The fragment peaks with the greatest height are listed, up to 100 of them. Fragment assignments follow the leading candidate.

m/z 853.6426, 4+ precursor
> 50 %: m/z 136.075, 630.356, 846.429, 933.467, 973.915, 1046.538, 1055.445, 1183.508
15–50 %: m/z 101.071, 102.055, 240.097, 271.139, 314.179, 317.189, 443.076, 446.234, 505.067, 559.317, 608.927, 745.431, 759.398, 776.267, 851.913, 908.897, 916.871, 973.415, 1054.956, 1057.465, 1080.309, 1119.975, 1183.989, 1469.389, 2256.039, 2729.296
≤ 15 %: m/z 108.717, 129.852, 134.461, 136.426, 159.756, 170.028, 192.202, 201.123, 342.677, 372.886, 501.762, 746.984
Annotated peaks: 101.071: imm(Q), 102.055: imm(E), 136.075: imm(Y), 201.123: internal-LS, 314.179: b2, 317.189: y3, 446.234: y4, 559.317: y5, 630.356: y6, 759.398: y7, 846.429: y8, 908.897: b15^2+, 933.467: y9, 973.415: b16^2+, 973.915: b16^2+ M+1, 1046.538: y10, 1054.956: b17^2+, 1183.508: b19^2+
Possible identities:
#1 AK[+114.0429]VDEFPLC[+57.0215]GHM[+15.9949]VSDEYEQLSSEALEAAR, 90%
Modifications: a diglycine remnant of ubiquitin on K2, carbamidomethylation on C9 and oxidation on M12 | Chemical formula: C144H223N39O53S2 | Calculated mass: 3410.5395 Da | Precursor mass error: +0.5 ppm | Share of listed intensity explained: 59% | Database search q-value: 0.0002 | Protein match: Large ribosomal subunit protein uL16 (RPL10, P27635) | Residues: 41-69 | Protein's organism: Homo sapiens

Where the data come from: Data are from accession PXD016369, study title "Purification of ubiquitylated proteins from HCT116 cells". Sample organism: Homo sapiens. The sample: strain: HCT116; material: cells; health: colon carcinoma; treatment: untreated; dose: 0 M; time: 0 min; extract: di-Gly peptide enrichment of TUBE-captured ubiquitylated proteins. Proteolysis: trypsin. Mass spectrometer used: Q Exactive.